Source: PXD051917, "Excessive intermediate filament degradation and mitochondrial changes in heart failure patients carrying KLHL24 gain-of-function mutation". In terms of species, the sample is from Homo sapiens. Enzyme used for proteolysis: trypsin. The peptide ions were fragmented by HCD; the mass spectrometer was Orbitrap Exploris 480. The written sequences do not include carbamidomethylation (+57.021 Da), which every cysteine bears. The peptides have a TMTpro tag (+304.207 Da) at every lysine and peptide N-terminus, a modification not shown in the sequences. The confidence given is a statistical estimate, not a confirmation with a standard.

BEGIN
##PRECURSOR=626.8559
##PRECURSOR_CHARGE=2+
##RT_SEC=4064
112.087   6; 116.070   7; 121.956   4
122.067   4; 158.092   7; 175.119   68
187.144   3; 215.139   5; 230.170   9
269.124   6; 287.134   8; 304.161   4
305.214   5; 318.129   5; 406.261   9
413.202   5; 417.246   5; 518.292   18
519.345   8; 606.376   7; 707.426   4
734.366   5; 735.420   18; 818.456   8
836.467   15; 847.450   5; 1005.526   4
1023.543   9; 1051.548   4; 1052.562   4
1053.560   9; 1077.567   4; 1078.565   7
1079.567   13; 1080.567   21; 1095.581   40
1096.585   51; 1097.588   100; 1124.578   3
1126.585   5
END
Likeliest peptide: TISETIER, almost certain
Modifications: only the fixed ones
Formula: C47[13C]7H94N12[15N]2O19
Monoisotopic mass: 1251.6995 Da
Explained intensity: 39%
Neutral mass: 1251.697 Da
Residues the ladder does not order: none
Fragment matches: [(175.119, "y1 +R"), (304.161, "y2 +E"), (417.246, "y3 +I"), (518.292, "y4 +T"), (734.366, "y6 +SE"), (847.450, "y7 +I"), (406.261, "b1 +T"), (519.345, "b2 +I"), (606.376, "b3 +S"), (735.420, "b4 +E"), (836.467, "b5 +T"), (158.092, "y1-NH3"), (287.134, "y2-NH3"), (818.456, "b5-H2O"), (707.426, "a4"), (318.129, "internal-SET"), (112.087, "imm. R-NH3"), (305.214, "cleaved tag")]